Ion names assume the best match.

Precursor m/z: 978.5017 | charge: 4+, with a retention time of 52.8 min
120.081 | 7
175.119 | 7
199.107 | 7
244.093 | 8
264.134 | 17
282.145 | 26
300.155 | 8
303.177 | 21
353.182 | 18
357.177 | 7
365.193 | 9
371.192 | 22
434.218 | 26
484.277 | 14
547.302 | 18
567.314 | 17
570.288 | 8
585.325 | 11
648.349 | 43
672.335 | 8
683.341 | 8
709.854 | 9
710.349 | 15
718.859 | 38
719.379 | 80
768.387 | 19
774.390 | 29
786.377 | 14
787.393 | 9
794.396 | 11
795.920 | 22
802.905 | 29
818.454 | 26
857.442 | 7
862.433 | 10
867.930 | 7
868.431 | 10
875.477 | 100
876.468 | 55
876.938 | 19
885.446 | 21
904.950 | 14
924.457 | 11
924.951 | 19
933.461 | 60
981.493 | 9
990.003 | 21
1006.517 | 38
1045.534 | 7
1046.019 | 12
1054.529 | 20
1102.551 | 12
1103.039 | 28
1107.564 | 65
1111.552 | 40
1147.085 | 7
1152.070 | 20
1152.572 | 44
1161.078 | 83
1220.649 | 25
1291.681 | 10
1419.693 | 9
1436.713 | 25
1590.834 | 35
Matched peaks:
y1: 175.119
y3: 303.177
y4: 434.218
y5: 547.302
y6: 648.349
y8: 818.454
y9: 875.477
y10: 1006.517
y11: 1107.564
y12: 1220.649
y13: 1291.681
y16: 1590.834
y16 2+: 795.920
b3: 365.193
b12 2+: 683.341
b13: 1436.713
b13 2+: 718.859
b15 2+: 802.905
b17 2+: 904.950
b18 2+: 933.461
b19 2+: 990.003
b20 2+: 1054.529
b21 2+: 1111.552
b22 2+: 1161.078
b22 3+: 774.390
b13-NH3: 1419.693
b13-H2O 2+: 709.854
b13-NH3 2+: 710.349
b15-NH3 2+: 794.396
b16-NH3 2+: 867.930
b18-H2O 2+: 924.457
b18-NH3 2+: 924.951
b19-NH3 2+: 981.493
b20-NH3 2+: 1046.019
b21-NH3 2+: 1103.039
b22-H2O 2+: 1152.070
b22-NH3 2+: 1152.572
int(PT): 199.107
int(EN): 244.093
int(GIE-H2O): 282.145
int(GIE): 300.155
int(IEN): 357.177
int(PTTA): 371.192
int(PTTAI): 484.277
int(PTTAIT): 585.325
Imm-F: 120.081
b16-NH3 2+ 13C: 868.431
Match: QVHLDELTRSDAAPAFGGIENVPTTAITMGVATIMGAR, confident, 99%
Molecular formula: C168H276N48O55S2; Explained intensity: 77%; Source protein: Glucosamine-6-phosphate deaminase (nagB, B2UN29); Position in protein: 216-253; Taxon: Akkermansia muciniphila; Observed mass: 3909.978 Da; Order not shown by the fragments: Q1-H3, L4-A12, P14-A15, F16-G17, P23-T25, V31-A32, G36-A37

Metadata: The material is from Akkermansia muciniphila ATCC BAA-835. The proteins underwent trypsin digestion. Instrument: Orbitrap Exploris 480 (fragmentation by HCD).